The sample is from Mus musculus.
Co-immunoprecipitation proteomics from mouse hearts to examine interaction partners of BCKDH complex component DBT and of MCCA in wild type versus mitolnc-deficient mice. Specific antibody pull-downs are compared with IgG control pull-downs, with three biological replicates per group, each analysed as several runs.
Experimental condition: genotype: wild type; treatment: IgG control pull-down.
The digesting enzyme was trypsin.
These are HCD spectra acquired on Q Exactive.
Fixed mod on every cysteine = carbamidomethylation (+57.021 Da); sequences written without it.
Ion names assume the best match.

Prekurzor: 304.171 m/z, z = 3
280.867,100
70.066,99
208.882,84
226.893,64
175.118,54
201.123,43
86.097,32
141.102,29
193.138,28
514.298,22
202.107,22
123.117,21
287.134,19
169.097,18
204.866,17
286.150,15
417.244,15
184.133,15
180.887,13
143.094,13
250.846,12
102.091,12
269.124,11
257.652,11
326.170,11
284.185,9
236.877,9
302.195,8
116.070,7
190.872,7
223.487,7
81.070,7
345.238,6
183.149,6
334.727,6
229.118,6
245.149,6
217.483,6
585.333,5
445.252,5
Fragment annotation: y1 +R (175.118); y3 +IE (417.244); y4 +P (514.298); y4^2 (257.652); y5 +A (585.333); b2 +DL (229.118); b3 +P (326.170); y2-H2O (286.150); y2-NH3 (287.134); a2 (201.123); Imm-P (70.066); Imm-L/I (86.097)
Sequences that fit:
1. DLPAPIER	0.99
Chemical formula: C40H67N11O13; Theoretical neutral mass: 909.4920 Da; Explained intensity: 38%; Cleavages seen: 5 of 7; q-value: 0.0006; Measured neutral mass: 909.491 Da